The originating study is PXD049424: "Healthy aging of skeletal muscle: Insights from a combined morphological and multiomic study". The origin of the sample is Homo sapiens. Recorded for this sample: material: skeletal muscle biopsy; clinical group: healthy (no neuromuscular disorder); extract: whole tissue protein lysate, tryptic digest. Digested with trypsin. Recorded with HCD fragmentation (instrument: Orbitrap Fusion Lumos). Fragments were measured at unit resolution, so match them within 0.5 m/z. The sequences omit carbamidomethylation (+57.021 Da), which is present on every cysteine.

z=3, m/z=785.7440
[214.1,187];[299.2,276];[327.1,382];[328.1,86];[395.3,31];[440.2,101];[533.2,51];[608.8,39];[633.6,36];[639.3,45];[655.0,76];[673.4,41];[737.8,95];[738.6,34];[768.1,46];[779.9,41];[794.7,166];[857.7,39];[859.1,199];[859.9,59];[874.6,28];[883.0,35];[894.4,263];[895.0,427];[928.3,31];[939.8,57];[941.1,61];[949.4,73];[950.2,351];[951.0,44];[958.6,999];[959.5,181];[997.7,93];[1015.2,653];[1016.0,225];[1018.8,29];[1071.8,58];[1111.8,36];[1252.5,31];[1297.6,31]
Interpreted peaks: 958.6 y16^2, 1015.2 y17^2, 327.1 b3, 299.2 a3, 894.4 y15^2, 859.1 y14^2, 214.1 b2, 794.7 y13^2, 440.2 b4, 737.8 y12^2, 1071.8 y18^2, 533.2 y4, 639.3 b6, 779.9 precursor-18^3, 673.4 y11^2, 608.8 y10^2, 1252.5 b11
Putative peptide: (+27.99)-ANLLQAEIEELRATLEQTER 90%
Precursor mass error: +1.0 ppm
Intensity explained: 63%
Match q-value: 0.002